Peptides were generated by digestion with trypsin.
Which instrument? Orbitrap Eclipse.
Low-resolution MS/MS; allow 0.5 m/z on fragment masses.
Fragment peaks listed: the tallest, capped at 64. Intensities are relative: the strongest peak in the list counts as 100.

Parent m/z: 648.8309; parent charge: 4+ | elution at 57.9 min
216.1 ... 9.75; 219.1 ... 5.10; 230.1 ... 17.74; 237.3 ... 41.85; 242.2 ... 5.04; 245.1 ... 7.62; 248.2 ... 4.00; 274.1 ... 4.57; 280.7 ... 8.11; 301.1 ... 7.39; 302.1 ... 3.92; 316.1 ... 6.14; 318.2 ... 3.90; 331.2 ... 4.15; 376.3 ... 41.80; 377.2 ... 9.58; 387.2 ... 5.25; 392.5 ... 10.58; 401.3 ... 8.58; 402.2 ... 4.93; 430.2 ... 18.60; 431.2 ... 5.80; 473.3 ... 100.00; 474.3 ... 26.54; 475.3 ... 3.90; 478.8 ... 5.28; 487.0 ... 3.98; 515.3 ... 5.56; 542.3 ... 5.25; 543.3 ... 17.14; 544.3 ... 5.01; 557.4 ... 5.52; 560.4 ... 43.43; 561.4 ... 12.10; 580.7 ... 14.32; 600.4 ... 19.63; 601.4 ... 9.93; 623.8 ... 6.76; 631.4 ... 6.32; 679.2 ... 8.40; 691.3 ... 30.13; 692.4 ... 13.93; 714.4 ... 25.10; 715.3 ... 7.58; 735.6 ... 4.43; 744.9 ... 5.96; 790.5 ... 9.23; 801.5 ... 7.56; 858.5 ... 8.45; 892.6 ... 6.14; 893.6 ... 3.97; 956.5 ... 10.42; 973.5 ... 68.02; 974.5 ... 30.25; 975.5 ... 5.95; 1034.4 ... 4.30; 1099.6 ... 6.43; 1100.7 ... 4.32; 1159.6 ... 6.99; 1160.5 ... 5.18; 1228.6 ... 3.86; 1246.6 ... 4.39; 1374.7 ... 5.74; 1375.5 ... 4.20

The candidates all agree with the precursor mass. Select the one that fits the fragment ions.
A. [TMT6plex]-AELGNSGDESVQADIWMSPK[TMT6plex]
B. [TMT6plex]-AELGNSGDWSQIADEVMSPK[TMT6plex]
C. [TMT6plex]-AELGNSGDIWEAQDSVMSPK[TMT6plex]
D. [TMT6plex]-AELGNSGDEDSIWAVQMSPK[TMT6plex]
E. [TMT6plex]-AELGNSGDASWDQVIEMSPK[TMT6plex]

Best fit: B
The b and y ions that match come to 14 for A, 19 for B, 15 for C, 15 for D and 16 for E.

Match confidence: 0.99
Fragment matches: [(376.3, "y1"), (473.3, "y2"), (237.3, "y2^2"), (560.4, "y3"), (280.7, "y3^2"), (691.3, "y4"), (790.5, "y5"), (1034.4, "y7"), (430.2, "b2"), (543.3, "b3"), (600.4, "b4"), (714.4, "b5"), (401.3, "b6^2"), (858.5, "b7"), (973.5, "b8"), (1159.6, "b9"), (1246.6, "b10"), (623.8, "b10^2"), (1374.7, "b11"), (542.3, "y3-18"), (956.5, "b8-17"), (1228.6, "b10-18"), (515.3, "a3"), (377.2, "y1 iso1"), (431.2, "b2 iso1"), (474.3, "y2 iso1"), (544.3, "b3 iso1"), (561.4, "y3 iso1"), (601.4, "b4 iso1"), (692.4, "y4 iso1"), (715.3, "b5 iso1"), (974.5, "b8 iso1"), (1160.5, "b9 iso1"), (1375.5, "b11 iso1")]